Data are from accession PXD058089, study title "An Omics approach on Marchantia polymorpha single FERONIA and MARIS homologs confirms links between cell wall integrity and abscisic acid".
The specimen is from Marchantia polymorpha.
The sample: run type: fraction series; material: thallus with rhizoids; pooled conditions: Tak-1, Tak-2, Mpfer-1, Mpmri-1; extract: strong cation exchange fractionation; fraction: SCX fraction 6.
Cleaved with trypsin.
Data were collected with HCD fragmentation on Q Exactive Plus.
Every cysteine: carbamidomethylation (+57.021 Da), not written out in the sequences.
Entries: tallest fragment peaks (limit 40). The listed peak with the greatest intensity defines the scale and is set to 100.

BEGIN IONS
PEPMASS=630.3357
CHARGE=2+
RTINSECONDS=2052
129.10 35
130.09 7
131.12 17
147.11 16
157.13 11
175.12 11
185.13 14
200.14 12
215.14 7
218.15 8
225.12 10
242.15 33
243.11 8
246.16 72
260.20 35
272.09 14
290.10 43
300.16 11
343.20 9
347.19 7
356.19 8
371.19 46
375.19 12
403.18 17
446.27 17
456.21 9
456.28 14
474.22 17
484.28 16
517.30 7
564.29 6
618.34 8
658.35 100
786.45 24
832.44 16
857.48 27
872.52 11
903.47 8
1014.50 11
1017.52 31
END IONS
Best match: SSDLAKPLSDAR, 0.99
PTMs: none
Calculated monoisotopic mass: 1258.6517 Da
Mass error: +4.1 ppm
Share of listed intensity explained: 52%
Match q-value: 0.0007
Organism: Marchantia polymorpha
Order taken from the database: S1-D3, P7-D10
Peaks accounted for: 658.35 y6, 246.16 y2, 290.10 b3, 857.48 y8, 786.45 y7, 403.18 b4, 474.22 b5, 185.13 internal LA, 272.09 b3-18, 375.19 a4, 200.14 internal AK, 157.13 internal LA-28, 1014.50 b10, 175.12 y1, 300.16 internal DLA, 456.21 b5-18